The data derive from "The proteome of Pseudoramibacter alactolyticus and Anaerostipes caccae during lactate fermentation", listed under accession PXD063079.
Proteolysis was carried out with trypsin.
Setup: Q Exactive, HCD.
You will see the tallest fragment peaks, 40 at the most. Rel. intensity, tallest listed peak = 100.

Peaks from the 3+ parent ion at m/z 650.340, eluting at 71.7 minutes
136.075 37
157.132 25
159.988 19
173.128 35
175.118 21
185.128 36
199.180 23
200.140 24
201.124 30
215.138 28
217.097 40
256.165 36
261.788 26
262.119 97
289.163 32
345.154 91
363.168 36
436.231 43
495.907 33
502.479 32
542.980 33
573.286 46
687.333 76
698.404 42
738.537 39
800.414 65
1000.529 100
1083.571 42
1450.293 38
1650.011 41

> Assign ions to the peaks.
1000.529 [y8] | 262.119 [b2] | 345.154 [b3-H2O] | 687.333 [y5] | 800.414 [y6] | 573.286 [y4] | 436.231 [y3] | 1083.571 [y9-CH4SO] | 256.165 [internal-AIA] | 185.128 [internal-AI] | 363.168 [b3] | 173.128 [internal-SL-CO] | 289.163 [y2] | 201.124 [internal-SL] | 157.132 [internal-AI-CO] | 175.118 [y1]

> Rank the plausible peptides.
FNTAIAALM[Oxidation]SLLNHFNR (prob. 99%)

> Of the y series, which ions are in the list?
y1, y2, y3, y4, y5, y6 and y8.

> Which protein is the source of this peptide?
Leucine--tRNA ligase (leuS, E6MFM6, Pseudoramibacter alactolyticus), residues 672 to 688.

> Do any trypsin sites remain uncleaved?
The peptide contains none.

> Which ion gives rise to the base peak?
The peak at m/z 1000.529 is the ion y8, which here means the last 8 residues (SLLNHFNR), charge 1+.